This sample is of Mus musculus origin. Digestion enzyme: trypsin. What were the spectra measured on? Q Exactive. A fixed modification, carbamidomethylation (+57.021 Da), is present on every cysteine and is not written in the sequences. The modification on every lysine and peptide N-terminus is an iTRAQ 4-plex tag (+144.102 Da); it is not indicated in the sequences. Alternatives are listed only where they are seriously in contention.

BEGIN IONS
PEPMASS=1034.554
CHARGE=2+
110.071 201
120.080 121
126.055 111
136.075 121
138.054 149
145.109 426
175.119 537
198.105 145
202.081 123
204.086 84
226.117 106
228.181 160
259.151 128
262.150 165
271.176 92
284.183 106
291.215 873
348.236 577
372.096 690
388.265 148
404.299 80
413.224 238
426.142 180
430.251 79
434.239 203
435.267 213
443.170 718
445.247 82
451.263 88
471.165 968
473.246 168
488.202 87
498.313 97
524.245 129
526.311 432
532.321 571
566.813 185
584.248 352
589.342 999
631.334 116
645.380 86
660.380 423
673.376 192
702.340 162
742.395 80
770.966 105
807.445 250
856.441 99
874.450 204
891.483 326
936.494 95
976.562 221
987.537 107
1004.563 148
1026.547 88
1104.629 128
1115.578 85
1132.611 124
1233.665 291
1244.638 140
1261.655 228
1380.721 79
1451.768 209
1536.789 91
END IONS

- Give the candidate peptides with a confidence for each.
  RELFSNLQEFAGPSGK, very strong, 99%

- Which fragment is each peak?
  y5+ 589.342, y1+ 291.215, y2+ 348.236, y4+ 532.321, b3-NH3+ 526.311, tag ion 145.109, y6+ 660.380, b6+ 891.483, a9+ 1233.665, y7+ 807.445, b2-NH3+ 413.224, b9+ 1261.655, a7+ 976.562, y3+ 435.267, b6-NH3+ 874.450, b4-NH3+ 673.376, b8++ 566.813, b7+ 1004.563, b9-NH3+ 1244.638, a8+ 1104.629, b8+ 1132.611, int(SN) 202.081, Imm-F 120.080, b9++ 631.334, b7-NH3+ 987.537, int(AGP) 226.117, y8+ 936.494, b12+ 1536.789, b2+ 430.251

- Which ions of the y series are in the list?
  y1, y2, y3, y4, y5, y6, y7 and y8.